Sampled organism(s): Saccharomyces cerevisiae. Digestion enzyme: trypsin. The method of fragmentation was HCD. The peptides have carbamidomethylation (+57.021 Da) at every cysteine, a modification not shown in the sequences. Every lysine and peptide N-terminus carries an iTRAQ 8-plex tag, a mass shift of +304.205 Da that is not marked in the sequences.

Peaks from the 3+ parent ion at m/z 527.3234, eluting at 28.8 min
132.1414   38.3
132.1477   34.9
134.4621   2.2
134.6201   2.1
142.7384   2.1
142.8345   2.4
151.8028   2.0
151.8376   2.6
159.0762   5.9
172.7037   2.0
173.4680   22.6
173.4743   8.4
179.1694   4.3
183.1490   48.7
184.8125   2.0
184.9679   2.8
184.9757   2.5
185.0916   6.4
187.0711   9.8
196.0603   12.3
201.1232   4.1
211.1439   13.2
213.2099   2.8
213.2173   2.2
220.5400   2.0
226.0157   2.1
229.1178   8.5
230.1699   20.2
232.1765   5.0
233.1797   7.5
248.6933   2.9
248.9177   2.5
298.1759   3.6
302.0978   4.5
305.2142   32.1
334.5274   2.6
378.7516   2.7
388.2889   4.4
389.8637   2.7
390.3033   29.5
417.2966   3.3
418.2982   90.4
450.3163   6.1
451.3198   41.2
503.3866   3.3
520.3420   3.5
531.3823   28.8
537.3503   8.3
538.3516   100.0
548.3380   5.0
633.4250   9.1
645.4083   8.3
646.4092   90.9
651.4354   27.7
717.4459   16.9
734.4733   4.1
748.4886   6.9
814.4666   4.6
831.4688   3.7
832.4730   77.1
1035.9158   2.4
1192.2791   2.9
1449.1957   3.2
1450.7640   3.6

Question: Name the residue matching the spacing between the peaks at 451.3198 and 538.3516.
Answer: Here the gap is 87.0318, a match for serine (S) with its residue mass of 87.0320.

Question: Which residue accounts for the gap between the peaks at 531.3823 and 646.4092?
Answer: The gap is 115.0269, which matches aspartate (D), residue mass 115.0269.

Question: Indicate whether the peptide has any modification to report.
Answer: The answer is no.

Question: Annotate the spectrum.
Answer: 451.3198 y1 +K, 538.3516 y2 +S, 651.4354 y3 +L, 748.4886 y4 +P, 418.2982 b1 +I, 531.3823 b2 +L, 646.4092 b3 +D, 717.4459 b4 +A, 832.4730 b5 +D, 520.3420 y2-H2O, 633.4250 y3-H2O, 814.4666 b5-H2O, 390.3033 a1, 503.3866 a2, 159.0762 int(DA-CO), 183.1490 int(PL-CO), 187.0711 int(DA), 201.1232 int(LS), 211.1439 int(PL), 229.1178 int(LD), 298.1759 int(PLS), 302.0978 int(DAD), 305.2142 whole tag

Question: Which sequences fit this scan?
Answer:
1. ILDADPLSK, almost certain, 99%

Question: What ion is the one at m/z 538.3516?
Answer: m/z 538.3516 = y2; the last 2 residues (SK), charge 1+.